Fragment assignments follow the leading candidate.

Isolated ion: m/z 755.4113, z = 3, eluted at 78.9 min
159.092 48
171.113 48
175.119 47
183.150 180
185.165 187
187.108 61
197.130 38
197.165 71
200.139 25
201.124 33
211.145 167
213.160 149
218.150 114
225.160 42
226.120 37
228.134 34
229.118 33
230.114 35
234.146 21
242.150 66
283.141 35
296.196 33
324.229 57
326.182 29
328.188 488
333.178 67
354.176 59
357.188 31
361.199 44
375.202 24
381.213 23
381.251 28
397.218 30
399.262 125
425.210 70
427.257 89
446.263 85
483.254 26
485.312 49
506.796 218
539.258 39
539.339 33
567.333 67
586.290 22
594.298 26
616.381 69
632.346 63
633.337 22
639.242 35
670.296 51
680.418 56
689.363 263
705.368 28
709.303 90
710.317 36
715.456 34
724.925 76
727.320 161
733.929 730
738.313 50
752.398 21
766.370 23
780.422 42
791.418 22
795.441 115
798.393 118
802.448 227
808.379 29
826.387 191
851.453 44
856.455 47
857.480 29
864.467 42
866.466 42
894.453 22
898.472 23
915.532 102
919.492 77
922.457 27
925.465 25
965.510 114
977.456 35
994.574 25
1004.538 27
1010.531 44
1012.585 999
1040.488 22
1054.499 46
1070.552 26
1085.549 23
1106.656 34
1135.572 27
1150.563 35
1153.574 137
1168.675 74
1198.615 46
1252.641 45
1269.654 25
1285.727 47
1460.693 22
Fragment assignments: imm(W) = 159.092, int(LG) = 171.113, int(PL-CO) = 183.150, a2 = 185.165, int(VP) = 197.130, y2-H2O = 200.139, y2-NH3 = 201.124, int(PL) = 211.145, b2 = 213.160, y2 = 218.150, int(PGA) = 226.120, int(ID) = 229.118, int(PGAG) = 283.141, int(PLL) = 324.229, b3 = 328.188, y3 = 333.178, int(PGAGA) = 354.176, int(LGW) = 357.188, int(PLLG) = 381.251, a4 = 399.262, int(PGAGAA) = 425.210, b4 = 427.257, y4 = 446.263, y9^2+ = 506.796, int(PLLGW) = 567.333, y5 = 632.346, int(PLLGWL) = 680.418, y6 = 689.363, b9 = 780.422, y7 = 802.448, y8 = 915.532, y20^2+ = 919.492, b12 = 965.510, y9-H2O = 994.574, y9 = 1012.585, b14 = 1153.574, y11 = 1168.675, b15 = 1252.641
Proposed sequence: VIDVPGAGAAGGMGVPLLGWLDAK
Confidence: 99%
Runners-up: none in contention
Modifications: none; Elemental formula: C103H166N26O29S; Calculated mass: 2263.2035 Da; Precursor error: +3.8 ppm; From protein: Glycerate kinase (GPY51_18930, A0A6L9JPS3); Location: 241-264; Protein's organism: Photorhabdus laumondii; Measured neutral mass: 2263.212 Da

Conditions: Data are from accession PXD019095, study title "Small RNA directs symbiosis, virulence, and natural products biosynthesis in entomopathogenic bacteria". Species of origin: Photorhabdus laumondii. The peptides result from digestion with trypsin. Acquisition was done on Q Exactive.